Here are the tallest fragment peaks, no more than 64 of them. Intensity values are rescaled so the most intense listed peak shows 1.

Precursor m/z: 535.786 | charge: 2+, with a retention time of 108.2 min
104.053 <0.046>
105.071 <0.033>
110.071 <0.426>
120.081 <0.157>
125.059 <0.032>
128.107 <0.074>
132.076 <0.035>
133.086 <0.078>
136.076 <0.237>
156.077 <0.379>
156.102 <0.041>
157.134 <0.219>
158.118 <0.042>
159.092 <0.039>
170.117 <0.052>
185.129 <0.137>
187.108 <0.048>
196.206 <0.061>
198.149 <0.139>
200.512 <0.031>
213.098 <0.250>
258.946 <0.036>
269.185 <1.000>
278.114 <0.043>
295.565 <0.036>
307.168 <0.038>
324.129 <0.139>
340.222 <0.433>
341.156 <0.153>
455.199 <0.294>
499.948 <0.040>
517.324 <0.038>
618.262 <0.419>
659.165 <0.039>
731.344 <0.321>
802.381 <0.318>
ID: (+42.01)-LLALYNQGH
Match confidence: very strong
Other possibilities: n/a
Formula: C49H75N13O14; Species: Homo sapiens
Explained peaks: 110.071 imm(H), 128.107 a1, 136.076 imm(Y), 156.077 y1, 156.102 b1, 157.134 internal LA-CO, 185.129 internal LA, 213.098 y2, 269.185 b2, 278.114 internal YN, 324.129 y3-NH3, 340.222 b3, 341.156 y3, 455.199 y4, 618.262 y5, 731.344 y6, 802.381 y7

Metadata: Species: Homo sapiens. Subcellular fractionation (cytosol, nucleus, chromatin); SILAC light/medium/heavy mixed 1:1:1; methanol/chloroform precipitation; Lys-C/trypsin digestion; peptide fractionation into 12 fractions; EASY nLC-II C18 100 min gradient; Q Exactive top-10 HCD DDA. Sample conditions: material: cultured cells; method: SILAC triplex (light, medium, heavy), Q Exactive HCD DDA; mixed cell types: embryonic stem cells, embryonic stem cell-derived MSC, bone marrow-derived MSC; extract: cytosolic protein fraction; fraction: 9. Dissociation method: HCD.